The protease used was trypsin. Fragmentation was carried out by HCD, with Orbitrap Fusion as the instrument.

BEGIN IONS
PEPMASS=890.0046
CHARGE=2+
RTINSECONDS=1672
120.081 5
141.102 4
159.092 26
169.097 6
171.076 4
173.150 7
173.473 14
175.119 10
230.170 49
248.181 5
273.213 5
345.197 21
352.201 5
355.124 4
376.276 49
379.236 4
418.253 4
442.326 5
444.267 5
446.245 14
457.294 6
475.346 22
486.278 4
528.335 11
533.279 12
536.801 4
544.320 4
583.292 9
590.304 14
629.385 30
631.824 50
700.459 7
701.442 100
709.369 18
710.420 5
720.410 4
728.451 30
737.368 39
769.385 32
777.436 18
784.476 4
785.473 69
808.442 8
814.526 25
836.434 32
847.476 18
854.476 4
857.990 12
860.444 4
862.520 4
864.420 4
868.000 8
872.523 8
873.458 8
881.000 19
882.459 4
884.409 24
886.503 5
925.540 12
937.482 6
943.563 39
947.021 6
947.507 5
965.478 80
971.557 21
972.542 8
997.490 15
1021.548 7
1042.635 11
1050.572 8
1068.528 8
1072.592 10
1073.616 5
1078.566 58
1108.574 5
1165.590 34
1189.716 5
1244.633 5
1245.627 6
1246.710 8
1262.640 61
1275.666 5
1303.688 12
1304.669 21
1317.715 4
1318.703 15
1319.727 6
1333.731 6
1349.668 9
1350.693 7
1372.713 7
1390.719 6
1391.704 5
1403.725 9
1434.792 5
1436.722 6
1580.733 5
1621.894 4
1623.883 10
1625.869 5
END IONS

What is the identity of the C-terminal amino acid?
Lysine, symbol K.

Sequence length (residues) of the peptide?
12 amino acid residues.

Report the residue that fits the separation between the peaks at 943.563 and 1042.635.
The residue mass of valine (V) is 99.068, which matches the gap of 99.072.

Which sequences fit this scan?
[TMT6plex]-DTSGFVELPEVK[TMT6plex], 99%

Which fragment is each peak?
120.081 (F immonium) | 230.170 (cleaved tag) | 345.197 (b1) | 376.276 (y1) | 418.253 (a2) | 446.245 (b2) | 475.346 (y2) | 533.279 (b3) | 590.304 (b4) | 701.442 (y4) | 709.369 (a5) | 737.368 (b5) | 808.442 (a6) | 814.526 (y5) | 836.434 (b6) | 881.000 (prec-H2O++) | 937.482 (a7) | 943.563 (y6) | 965.478 (b7) | 1042.635 (y7) | 1050.572 (a8) | 1078.566 (b8) | 1189.716 (y8) | 1246.710 (y9) | 1304.669 (b10) | 1403.725 (b11) | 1434.792 (y11)